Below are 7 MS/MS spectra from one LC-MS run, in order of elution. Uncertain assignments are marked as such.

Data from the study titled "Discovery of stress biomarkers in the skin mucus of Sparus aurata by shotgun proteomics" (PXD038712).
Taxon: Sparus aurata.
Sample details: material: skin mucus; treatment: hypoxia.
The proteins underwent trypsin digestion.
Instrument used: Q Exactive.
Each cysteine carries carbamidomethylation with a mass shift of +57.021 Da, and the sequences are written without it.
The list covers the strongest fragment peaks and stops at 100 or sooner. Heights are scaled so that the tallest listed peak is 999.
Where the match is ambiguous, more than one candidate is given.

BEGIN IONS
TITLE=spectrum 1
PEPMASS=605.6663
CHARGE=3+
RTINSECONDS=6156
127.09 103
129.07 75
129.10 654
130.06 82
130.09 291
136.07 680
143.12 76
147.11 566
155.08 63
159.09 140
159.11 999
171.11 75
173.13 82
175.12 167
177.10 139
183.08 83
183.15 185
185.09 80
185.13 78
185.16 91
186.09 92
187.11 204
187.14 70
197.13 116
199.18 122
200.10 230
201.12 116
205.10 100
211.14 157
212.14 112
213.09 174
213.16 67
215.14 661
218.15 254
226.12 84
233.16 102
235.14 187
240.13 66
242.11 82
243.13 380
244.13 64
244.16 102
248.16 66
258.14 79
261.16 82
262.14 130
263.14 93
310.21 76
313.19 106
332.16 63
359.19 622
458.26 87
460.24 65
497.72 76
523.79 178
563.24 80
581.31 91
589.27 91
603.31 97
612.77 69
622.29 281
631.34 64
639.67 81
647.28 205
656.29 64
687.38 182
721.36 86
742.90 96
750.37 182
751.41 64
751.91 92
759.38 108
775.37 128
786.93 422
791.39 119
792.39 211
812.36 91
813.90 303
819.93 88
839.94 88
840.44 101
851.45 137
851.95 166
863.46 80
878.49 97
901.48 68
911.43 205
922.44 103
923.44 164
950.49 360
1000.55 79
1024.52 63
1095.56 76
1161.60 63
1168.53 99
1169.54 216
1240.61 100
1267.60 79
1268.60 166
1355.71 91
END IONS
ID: LEAQLVDLRSELTEAK - confident
Annotated peaks: 129.10 is y1-H2O+ | 130.09 is y1-NH3+ | 147.11 is y1+ | 201.12 is y2-NH3+ | 215.14 is a2+ | 218.15 is y2+ | 243.13 is b2+ | 313.19 is AQL internal | 523.79 is y9++ | 581.31 is y10++ | 687.38 is y12++ | 742.90 is y13-NH3++ | 751.41 is y13++ | 751.91 is y13++ isotope | 759.38 is y7-H2O+ | 786.93 is y14++ | 851.45 is y15++ | 851.95 is y15++ isotope | 1161.60 is y10+
Another precursor seems to contribute: SVGYRPDFVGFEVPDK/3 at m/z 604.64, with 187.11 is b2+ | 244.13 is b3+ | 262.14 is y2+ | 359.19 is y3+ | 458.26 is y4+ | 775.37 is b7+ | 791.39 is y7+ | 922.44 is b8+

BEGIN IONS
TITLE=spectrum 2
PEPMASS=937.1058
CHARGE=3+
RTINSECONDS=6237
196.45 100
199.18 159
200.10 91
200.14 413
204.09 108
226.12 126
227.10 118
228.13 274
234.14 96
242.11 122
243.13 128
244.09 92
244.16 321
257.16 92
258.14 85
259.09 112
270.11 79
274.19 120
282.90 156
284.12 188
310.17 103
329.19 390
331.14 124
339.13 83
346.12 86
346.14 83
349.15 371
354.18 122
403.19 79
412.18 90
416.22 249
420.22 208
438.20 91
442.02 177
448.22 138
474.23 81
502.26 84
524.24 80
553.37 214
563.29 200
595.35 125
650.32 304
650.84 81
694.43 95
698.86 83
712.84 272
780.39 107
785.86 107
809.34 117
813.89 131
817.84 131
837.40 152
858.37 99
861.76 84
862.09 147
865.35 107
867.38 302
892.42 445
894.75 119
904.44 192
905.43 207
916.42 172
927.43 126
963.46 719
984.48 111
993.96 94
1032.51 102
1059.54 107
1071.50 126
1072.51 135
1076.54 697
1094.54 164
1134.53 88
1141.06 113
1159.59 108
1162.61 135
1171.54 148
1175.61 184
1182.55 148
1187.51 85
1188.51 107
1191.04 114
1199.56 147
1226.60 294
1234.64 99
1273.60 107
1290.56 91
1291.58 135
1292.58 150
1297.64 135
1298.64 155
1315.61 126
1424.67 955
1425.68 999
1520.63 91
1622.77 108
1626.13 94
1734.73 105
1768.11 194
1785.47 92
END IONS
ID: NLSDNPERFDTCANVLANQSFSPGR - fairly confident
Annotated peaks: 200.10 is y4-NH3++ | 200.14 is a2+ | 228.13 is b2+ | 242.11 is SPG internal | 329.19 is y3+ | 346.12 is CAN internal | 412.18 is b4-H2O+ | 416.22 is y4+ | 438.20 is y8-NH3++ | 563.29 is y5+ | 650.32 is y6+ | 817.84 is b14++ | 858.37 is b15-H2O++ | 867.38 is b15++ | 892.42 is y8+ | 963.46 is y9+ | 1076.54 is y10+ | 1175.61 is y11+ | 1291.58 is y23++ | 1520.63 is b13+

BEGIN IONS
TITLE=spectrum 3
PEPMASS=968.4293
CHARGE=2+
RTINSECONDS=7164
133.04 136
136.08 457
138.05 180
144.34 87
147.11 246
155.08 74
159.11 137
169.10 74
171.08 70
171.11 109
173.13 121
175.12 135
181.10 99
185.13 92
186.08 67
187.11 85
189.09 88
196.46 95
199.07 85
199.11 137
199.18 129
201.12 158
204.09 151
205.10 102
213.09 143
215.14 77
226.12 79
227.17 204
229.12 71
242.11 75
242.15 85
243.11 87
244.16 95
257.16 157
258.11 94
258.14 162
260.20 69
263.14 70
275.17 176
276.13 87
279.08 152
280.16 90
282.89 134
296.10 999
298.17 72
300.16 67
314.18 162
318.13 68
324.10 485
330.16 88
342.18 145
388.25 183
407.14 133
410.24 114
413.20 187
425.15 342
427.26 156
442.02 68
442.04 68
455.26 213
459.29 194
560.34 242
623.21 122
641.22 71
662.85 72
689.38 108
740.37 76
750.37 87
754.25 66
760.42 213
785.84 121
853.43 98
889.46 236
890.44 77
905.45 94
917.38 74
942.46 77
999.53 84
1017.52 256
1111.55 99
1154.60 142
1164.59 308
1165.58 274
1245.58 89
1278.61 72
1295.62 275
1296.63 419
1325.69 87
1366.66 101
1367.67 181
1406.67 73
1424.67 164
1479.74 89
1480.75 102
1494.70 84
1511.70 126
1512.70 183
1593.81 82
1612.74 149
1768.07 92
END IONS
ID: CYTSEMFQEAETAIQK - confident
Annotated peaks: 133.04 is a1+ | 136.08 is imm Y | 147.11 is y1+ | 171.08 is TS-H2O internal | 185.13 is AI internal | 189.09 is TS internal | 242.15 is IQ internal | 257.16 is y2-H2O+ | 258.11 is QE internal | 258.14 is y2-NH3+ | 275.17 is y2+ | 276.13 is FQ internal | 296.10 is a2+ | 318.13 is TSE internal | 324.10 is b2+ | 388.25 is y3+ | 407.14 is b3-H2O+ | 425.15 is b3+ | 459.29 is y4+ | 560.34 is y5+ | 623.21 is b5-H2O+ | 641.22 is b5+ | 689.38 is y6+ | 754.25 is b6-H2O+ | 760.42 is y7+ | 889.46 is y8+ | 1017.52 is y9+ | 1164.59 is y10+ | 1295.62 is y11+ | 1296.63 is y11+ isotope | 1406.67 is y12-H2O+ | 1424.67 is y12+ | 1511.70 is y13+ | 1512.70 is y13+ isotope | 1612.74 is y14+

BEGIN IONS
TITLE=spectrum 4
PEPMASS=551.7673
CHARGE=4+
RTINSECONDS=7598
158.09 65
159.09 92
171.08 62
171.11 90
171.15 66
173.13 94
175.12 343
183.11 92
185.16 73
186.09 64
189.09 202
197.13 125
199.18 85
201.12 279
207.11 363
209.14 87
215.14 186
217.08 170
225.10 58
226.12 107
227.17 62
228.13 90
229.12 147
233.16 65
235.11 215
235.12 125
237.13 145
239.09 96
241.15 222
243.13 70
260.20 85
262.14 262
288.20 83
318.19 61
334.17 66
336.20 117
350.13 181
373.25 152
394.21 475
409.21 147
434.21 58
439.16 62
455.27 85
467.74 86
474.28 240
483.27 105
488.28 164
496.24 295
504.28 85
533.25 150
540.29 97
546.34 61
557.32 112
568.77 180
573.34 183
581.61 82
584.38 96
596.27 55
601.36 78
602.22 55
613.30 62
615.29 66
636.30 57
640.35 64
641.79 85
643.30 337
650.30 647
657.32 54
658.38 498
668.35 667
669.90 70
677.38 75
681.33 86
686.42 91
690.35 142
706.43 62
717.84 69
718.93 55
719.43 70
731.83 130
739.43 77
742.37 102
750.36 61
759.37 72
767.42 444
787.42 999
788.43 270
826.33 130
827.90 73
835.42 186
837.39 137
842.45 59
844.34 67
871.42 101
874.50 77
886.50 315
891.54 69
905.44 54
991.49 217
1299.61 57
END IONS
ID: YADLSHNRINDYVFSFDK - confident
Annotated peaks: 207.11 is a2+ | 235.11 is b2+ | 262.14 is y2+ | 334.17 is VFS internal | 350.13 is b3+ | 409.21 is y3+ | 496.24 is y4+ | 615.29 is y10-H2O++ | 641.79 is b11-NH3++ | 643.30 is y5+ | 650.30 is b11++ | 657.32 is y16+++ | 731.83 is b12++ | 742.37 is y6+ | 750.36 is y12-H2O++ | 759.37 is y12++ | 827.90 is y13++ | 871.42 is y14++ | 905.44 is y7+ | 1299.61 is b11+

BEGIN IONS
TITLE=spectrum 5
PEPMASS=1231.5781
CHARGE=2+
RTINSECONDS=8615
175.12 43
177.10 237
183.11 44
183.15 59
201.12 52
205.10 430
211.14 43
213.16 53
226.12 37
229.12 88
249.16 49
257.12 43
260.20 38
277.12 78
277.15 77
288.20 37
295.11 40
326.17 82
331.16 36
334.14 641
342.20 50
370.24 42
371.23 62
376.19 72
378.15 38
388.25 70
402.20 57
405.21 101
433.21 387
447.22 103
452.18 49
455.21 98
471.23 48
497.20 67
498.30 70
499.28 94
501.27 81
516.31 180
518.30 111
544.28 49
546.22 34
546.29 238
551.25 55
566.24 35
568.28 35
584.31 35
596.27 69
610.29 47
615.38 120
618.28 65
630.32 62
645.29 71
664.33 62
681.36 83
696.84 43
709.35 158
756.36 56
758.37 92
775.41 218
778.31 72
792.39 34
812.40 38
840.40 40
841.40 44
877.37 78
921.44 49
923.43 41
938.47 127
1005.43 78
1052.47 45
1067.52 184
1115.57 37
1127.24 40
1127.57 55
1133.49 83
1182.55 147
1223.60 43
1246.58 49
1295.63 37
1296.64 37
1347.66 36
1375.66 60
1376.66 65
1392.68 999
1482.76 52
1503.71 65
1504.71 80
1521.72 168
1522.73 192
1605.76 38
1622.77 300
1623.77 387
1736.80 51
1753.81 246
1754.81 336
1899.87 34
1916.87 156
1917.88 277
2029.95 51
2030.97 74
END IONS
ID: GFEVLYMTEPIDEYCVQQLK - fairly confident
Annotated peaks: 177.10 is a2+ | 183.15 is PI-CO internal | 201.12 is EV-CO internal | 205.10 is b2+ | 211.14 is PI internal | 213.16 is VL internal | 229.12 is EV internal | 249.16 is LY-CO internal | 257.12 is QQ internal | 260.20 is y2+ | 277.12 is FE internal | 277.15 is LY internal | 295.11 is YM internal | 326.17 is PID internal | 334.14 is b3+ | 342.20 is EVL internal | 370.24 is y3-H2O+ | 371.23 is y3-NH3+ | 376.19 is FEV internal | 388.25 is y3+ | 405.21 is a4+ | 433.21 is b4+ | 455.21 is EPID internal | 498.30 is y4-H2O+ | 499.28 is y4-NH3+ | 516.31 is y4+ | 518.30 is a5+ | 546.29 is b5+ | 615.38 is y5+ | 618.28 is PIDEY internal | 681.36 is a6+ | 696.84 is y11++ | 709.35 is b6+ | 775.41 is y6+ | 778.31 is PIDEYC internal | 812.40 is a7+ | 840.40 is b7+ | 923.43 is b8-H2O+ | 938.47 is y7+ | 1052.47 is b9-H2O+ | 1067.52 is y8+ | 1182.55 is y9+ | 1295.63 is y10+ | 1296.64 is y10+ isotope | 1375.66 is y11-NH3+ | 1376.66 is y11-NH3+ isotope | 1392.68 is y11+ | 1503.71 is y12-H2O+ | 1504.71 is y12-H2O+ isotope | 1521.72 is y12+ | 1522.73 is y12+ isotope | 1605.76 is y13-NH3+ | 1622.77 is y13+ | 1623.77 is y13+ isotope | 1736.80 is y14-NH3+ | 1753.81 is y14+ | 1754.81 is y14+ isotope | 1916.87 is y15+ | 1917.88 is y15+ isotope | 2029.95 is y16+ | 2030.97 is y16+ isotope

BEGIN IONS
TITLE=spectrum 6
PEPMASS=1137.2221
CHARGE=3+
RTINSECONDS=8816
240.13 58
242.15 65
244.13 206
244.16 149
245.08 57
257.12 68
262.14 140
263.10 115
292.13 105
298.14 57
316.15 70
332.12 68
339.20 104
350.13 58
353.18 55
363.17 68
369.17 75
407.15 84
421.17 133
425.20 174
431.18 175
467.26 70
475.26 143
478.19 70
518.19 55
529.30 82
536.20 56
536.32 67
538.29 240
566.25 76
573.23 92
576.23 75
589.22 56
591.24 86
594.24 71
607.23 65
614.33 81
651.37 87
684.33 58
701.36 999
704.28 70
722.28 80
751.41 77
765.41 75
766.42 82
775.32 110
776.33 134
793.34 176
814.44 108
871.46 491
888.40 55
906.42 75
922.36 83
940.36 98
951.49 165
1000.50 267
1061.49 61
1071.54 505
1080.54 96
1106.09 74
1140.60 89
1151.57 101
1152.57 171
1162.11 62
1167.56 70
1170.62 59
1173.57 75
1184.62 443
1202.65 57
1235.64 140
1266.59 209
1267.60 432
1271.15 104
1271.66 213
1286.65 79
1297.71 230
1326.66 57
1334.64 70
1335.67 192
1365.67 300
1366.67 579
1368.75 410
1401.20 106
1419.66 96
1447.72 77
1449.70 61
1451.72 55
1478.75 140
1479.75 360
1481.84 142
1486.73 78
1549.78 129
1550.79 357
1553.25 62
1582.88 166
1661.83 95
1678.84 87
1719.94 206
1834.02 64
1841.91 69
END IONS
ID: SAFDSTMEAMQYSQIHTIAIIAEGIPEAQTR - confident
Annotated peaks: 298.14 is PEA internal | 332.12 is MEA internal | 350.13 is FDS internal | 421.17 is b4+ | 475.26 is y4+ | 591.24 is b6-H2O+ | 684.33 is y6-NH3+ | 701.36 is y6+ | 722.28 is b7-H2O+ | 814.44 is y7+ | 871.46 is y8+ | 922.36 is b9-H2O+ | 940.36 is b9+ | 1000.50 is y9+ | 1071.54 is y10+ | 1106.09 is y20++ | 1184.62 is y11+ | 1235.64 is y22++ | 1271.15 is y23++ | 1271.66 is y23++ isotope | 1297.71 is y12+ | 1326.66 is y24-H2O++ | 1335.67 is y24++ | 1368.75 is y13+ | 1401.20 is y25++ | 1451.72 is y26++ | 1481.84 is y14+ | 1486.73 is y27-NH3++ | 1582.88 is y15+ | 1661.83 is y30++ | 1719.94 is y16+

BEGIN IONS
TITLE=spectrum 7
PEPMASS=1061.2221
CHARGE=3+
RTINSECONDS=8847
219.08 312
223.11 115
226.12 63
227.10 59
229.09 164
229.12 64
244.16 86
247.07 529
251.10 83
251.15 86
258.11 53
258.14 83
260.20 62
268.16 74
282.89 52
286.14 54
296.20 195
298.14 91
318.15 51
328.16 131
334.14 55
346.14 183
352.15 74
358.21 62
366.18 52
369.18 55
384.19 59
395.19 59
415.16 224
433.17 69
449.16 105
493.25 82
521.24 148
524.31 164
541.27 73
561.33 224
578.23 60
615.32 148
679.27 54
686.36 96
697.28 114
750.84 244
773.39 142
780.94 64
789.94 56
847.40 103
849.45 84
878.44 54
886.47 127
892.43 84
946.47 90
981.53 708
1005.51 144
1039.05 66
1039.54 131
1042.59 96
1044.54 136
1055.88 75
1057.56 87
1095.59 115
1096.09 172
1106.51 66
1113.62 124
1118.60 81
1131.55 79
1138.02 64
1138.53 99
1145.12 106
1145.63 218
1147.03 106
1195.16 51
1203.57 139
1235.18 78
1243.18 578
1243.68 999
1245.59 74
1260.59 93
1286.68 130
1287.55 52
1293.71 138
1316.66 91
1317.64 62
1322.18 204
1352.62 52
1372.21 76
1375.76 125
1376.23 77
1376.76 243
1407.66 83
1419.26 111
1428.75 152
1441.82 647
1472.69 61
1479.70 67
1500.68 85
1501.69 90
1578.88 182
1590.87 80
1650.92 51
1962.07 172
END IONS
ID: DMVSYTPVVLDPNTAHPILILSEDLSSVR - leaning / DMVSYTPVVLDPNTAHPLLILSEDLSSVR - doubtful
Annotated peaks for the leading candidate: 219.08 is a2+ | 247.07 is b2+ | 296.20 is PVV internal | 318.15 is a3+ | 334.14 is SYT-H2O internal | 346.14 is b3+ | 352.15 is SYT internal | 384.19 is PNTA internal | 415.16 is b4-H2O+ | 433.17 is b4+ | 521.24 is PNTAH internal | 524.31 is PVVLD internal | 561.33 is y5+ | 578.23 is b5-H2O+ | 679.27 is b6-H2O+ | 697.28 is b6+ | 780.94 is y14-H2O++ | 789.94 is y14++ | 892.43 is y8+ | 981.53 is y18++ | 1005.51 is y9+ | 1039.05 is y19++ | 1039.54 is y19++ isotope | 1095.59 is y20++ | 1096.09 is y20++ isotope | 1118.60 is y10+ | 1145.12 is y21++ | 1145.63 is y21++ isotope | 1243.18 is y23++ | 1243.68 is y23++ isotope | 1293.71 is y24++ | 1317.64 is b12+ | 1441.82 is y13+ | 1578.88 is y14+ | 1962.07 is y18+